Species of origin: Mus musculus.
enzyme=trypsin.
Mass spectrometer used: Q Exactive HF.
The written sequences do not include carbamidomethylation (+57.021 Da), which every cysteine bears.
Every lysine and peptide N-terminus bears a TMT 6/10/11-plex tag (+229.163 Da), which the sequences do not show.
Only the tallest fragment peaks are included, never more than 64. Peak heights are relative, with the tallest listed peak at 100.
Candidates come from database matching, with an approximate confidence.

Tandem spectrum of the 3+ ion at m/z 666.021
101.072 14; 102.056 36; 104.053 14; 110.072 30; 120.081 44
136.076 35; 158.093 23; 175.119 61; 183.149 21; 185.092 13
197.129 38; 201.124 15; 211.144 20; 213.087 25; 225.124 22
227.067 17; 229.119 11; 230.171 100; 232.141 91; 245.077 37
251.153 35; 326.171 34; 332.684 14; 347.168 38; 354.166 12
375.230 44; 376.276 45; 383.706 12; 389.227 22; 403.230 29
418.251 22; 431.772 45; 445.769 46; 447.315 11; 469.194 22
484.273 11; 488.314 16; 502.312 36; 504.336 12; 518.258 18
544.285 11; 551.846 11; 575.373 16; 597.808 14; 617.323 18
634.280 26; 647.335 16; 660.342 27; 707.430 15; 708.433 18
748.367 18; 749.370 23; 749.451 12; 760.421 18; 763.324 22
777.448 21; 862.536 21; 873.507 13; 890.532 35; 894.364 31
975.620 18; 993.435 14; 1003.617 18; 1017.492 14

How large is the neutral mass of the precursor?
The calculation (m/z − 1.00728) × 3 returns 1995.041 Da.

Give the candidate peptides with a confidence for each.
  RDYLLLVMEATDDGR	very high

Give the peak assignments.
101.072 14 none; 102.056 36 imm. E; 104.053 14 imm. M; 110.072 30 none; 120.081 44 none
136.076 35 imm. Y; 158.093 23 y1-17; 175.119 61 y1; 183.149 21 none; 185.092 13 none
197.129 38 none; 201.124 15 none; 211.144 20 none; 213.087 25 none; 225.124 22 none
227.067 17 none; 229.119 11 none; 230.171 100 tag ion; 232.141 91 y2; 245.077 37 none
251.153 35 b2^2+; 326.171 34 none; 332.684 14 b3^2+; 347.168 38 y3; 354.166 12 none
375.230 44 none; 376.276 45 none; 383.706 12 none; 389.227 22 b4^2+; 403.230 29 none
418.251 22 none; 431.772 45 none; 445.769 46 b5^2+; 447.315 11 none; 469.194 22 none
484.273 11 b2-17; 488.314 16 none; 502.312 36 b6^2+; 504.336 12 none; 518.258 18 none
544.285 11 none; 551.846 11 b7^2+; 575.373 16 none; 597.808 14 none; 617.323 18 none
634.280 26 y6; 647.335 16 b3-17; 660.342 27 precursor-17^3+; 707.430 15 none; 708.433 18 none
748.367 18 none; 749.370 23 none; 749.451 12 a4; 760.421 18 b4-17; 763.324 22 y7
777.448 21 b4; 862.536 21 a5; 873.507 13 b5-17; 890.532 35 b5; 894.364 31 y8
975.620 18 a6; 993.435 14 y9; 1003.617 18 b6; 1017.492 14 none

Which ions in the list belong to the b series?
b2, b3, b4, b5, b6 and b7.